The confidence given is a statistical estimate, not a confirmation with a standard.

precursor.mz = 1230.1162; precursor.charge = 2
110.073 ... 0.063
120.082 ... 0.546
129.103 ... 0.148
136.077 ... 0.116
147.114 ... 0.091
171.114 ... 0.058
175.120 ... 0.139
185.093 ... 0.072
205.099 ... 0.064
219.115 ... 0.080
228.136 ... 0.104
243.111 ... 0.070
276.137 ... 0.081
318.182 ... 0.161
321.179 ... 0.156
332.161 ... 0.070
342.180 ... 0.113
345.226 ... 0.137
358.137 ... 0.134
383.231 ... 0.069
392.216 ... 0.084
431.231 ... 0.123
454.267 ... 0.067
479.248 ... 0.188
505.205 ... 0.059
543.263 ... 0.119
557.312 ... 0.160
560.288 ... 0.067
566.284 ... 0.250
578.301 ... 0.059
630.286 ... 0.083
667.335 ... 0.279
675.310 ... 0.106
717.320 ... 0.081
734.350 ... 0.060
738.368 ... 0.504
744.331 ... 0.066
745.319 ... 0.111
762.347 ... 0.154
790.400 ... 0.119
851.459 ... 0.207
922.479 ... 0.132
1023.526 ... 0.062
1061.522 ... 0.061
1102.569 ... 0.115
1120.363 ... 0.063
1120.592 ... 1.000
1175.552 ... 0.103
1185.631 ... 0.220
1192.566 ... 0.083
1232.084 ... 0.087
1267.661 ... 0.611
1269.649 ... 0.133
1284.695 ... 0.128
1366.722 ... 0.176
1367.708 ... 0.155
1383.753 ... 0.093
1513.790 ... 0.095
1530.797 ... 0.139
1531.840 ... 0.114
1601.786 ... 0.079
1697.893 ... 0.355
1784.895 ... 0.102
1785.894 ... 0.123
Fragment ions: y1 147.114 | y3 321.179 | y4 392.216 | y5 479.248 | y6 566.284 | y7 667.335 | y8 738.368 | y9 851.459 | y10 922.479 | y11 1023.526 | y12 1120.592 | y13 1267.661 | y14 1366.722 | y15 1513.790 | y17 1697.893 | y18 1784.895 | b2 171.114 | b3 318.182 | b6 560.288 | b7 675.310 | b8 762.347 | b12 1192.566 | y1-H2O 129.103 | y12-H2O 1102.569 | b6-NH3 543.263 | b8-H2O 744.331 | b8-NH3 745.319 | b12-NH3 1175.552 | a8 734.350 | SP internal 185.093 | GF internal 205.099 | FA internal 219.115 | AGN internal 243.111 | GFA internal 276.137 | PSF internal 332.161 | AGND internal 358.137 | PTAI internal 383.231 | PSFV internal 431.231 | PTAIA internal 454.267 | PSFVF internal 578.301 | imm(F) 120.082 | y18 13C 1785.894
Proposed sequence: LGFAGNDSPSFVFPTAIATSSASSK
Conf.: 99%
Not ruled out: n/a
Modifications: none
Formula: C110H167N27O37
Theoretical neutral mass: 2458.2016 Da
Error: +6.6 ppm
Cleavages seen: 19 of 24
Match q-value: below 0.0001
Protein match: Actin-related protein 3 (ARP3, Q59Z11)
Residues: 19-43
Taxon: Candida albicans
Precursor neutral mass: 2458.218 Da

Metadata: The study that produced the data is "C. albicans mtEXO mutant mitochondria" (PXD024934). The analysed material came from Candida albicans. Recorded for this sample: material: isolated mitochondria; extract: FASP trypsin digest. Cleavage enzyme: trypsin. Data were collected with HCD fragmentation on LTQ Orbitrap Elite.